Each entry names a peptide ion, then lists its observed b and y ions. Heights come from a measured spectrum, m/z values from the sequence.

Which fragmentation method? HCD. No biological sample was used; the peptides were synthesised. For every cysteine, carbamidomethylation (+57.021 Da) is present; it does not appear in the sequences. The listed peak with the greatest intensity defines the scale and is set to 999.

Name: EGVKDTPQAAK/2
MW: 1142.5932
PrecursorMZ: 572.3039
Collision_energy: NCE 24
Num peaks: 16
147.113 306 y1
187.071 139 b2
218.150 264 y2
286.140 190 b3
289.187 223 y3
429.738 716 y8 2+
463.733 157 b9 2+
507.783 999 y10 2+
514.298 263 y5
529.262 191 b5
615.346 454 y6
630.309 144 b6
730.373 765 y7
858.468 320 y8
926.458 182 b9
997.495 388 b10

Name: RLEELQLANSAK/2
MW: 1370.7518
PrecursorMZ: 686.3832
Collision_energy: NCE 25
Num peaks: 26
147.113 998 y1
218.150 709 y2
270.192 74 b2
305.182 755 y3
385.214 189 b6 2+
399.235 332 b3
419.225 674 y4
441.756 370 b7 2+
477.274 457 b8 2+
490.262 495 y5
528.278 364 b4
534.296 194 b9 2+
577.812 960 b10 2+
603.346 323 y6
641.362 308 b5
731.405 134 y7
769.420 868 b6
844.489 254 y8
882.504 629 b7
953.541 898 b8
973.531 220 y9
1067.584 428 b9
1102.574 57 y10
1154.616 379 b10
1215.658 92 y11
1225.654 999 b11

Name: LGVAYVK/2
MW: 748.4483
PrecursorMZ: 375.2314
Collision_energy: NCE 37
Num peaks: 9
147.113 961 y1
171.113 412 b2
246.181 999 y2
270.181 74 b3
341.218 10 b4
409.245 462 y3
480.282 475 y4
579.350 87 y5
636.372 377 y6

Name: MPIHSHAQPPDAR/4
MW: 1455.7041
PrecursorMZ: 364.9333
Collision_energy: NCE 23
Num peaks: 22
175.119 67 y1
246.156 999 y2
278.148 571 y5 2+
301.482 60 b8 3+
342.185 35 b3
352.171 66 b6 2+
361.183 490 y3
387.689 113 b7 2+
442.562 337 y12 3+
451.719 976 b8 2+
458.236 707 y4
489.741 55 y9 2+
500.245 44 b9 2+
555.289 539 y5
558.271 287 y10 2+
614.813 80 y11 2+
683.347 37 y6
703.334 38 b6
754.384 31 y7
774.372 119 b7
891.443 44 y8
902.430 50 b8

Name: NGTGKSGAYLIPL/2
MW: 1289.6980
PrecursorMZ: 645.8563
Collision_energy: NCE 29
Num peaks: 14
132.102 26 y1
229.155 999 y2
330.141 7 b4
342.239 18 y3
418.698 15 b9 2+
458.236 18 b5
475.241 13 b10 2+
545.268 16 b6
560.324 21 y11 2+
580.309 5 b12 2+
673.326 26 b8
836.390 73 b9
949.474 129 b10
1062.558 225 b11

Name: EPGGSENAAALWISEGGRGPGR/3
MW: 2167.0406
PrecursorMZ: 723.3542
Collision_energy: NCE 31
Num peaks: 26
175.119 28 y1
227.103 21 b2
300.172 12 y6 2+
328.683 50 y7 2+
329.193 31 y3
341.146 14 b4
386.215 45 y4
393.204 11 y8 2+
428.178 7 b5
436.720 113 y9 2+
493.262 126 y10 2+
542.316 10 y5
586.302 313 y11 2+
642.844 273 y12 2+
656.359 33 y7
678.363 558 y13 2+
713.881 910 y14 2+
749.400 652 y15 2+
785.401 13 y8
806.421 999 y16 2+
870.942 600 y17 2+
872.433 62 y9
914.458 316 y18 2+
942.969 98 y19 2+
971.480 435 y20 2+
985.517 17 y10

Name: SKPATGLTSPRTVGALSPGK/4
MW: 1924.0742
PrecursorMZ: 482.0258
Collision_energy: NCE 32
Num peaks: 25
147.113 236 y1
157.097 25 b3 2+
204.134 173 y2
216.134 219 b2
251.155 50 y5 2+
301.187 999 y3
384.224 29 b4
388.219 372 y4
422.232 32 b9 2+
485.272 25 b5
501.303 80 y5
541.819 687 y11 2+
542.305 472 b17 3+
572.340 26 y6
585.336 524 y12 2+
599.333 38 b12 2+
629.362 95 y7
635.859 954 y13 2+
655.377 116 b7
677.378 65 b14 2+
692.401 43 y14 2+
712.896 153 b15 2+
720.912 86 y15 2+
771.436 69 y16 2+
1082.632 28 y11

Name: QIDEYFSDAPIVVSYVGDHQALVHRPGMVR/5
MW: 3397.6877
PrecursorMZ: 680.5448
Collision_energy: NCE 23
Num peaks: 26
175.119 21 y1
242.150 30 b2
357.177 13 b3
486.219 37 b4
524.944 24 y14 3+
557.967 37 y15 3+
612.321 100 y16 3+
641.332 313 y17 3+
649.283 205 b5
674.355 588 y18 3+
700.888 29 y12 2+
707.378 515 y19 3+
745.072 169 y20 3+
758.402 32 y13 2+
777.423 999 y21 3+
786.912 87 y14 2+
796.351 81 b6
801.102 70 y22 3+
836.447 63 y15 2+
839.445 65 y23 3+
868.455 101 y24 3+
961.494 59 y17 2+
998.410 152 b8
1011.029 41 y18 2+
1060.563 34 y19 2+
1069.447 134 b9

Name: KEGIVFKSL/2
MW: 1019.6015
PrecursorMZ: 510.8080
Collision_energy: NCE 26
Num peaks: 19
132.102 142 y1
219.134 999 y2
258.145 137 b2
315.166 24 b3
347.229 279 y3
382.239 4 y7 2+
401.745 69 b7 2+
428.250 207 b4
445.261 622 b8 2+
446.761 6 y8 2+
494.297 280 y4
527.319 314 b5
593.366 199 y5
674.387 363 b6
706.450 22 y6
763.471 269 y7
802.482 496 b7
889.514 22 b8
892.514 288 y8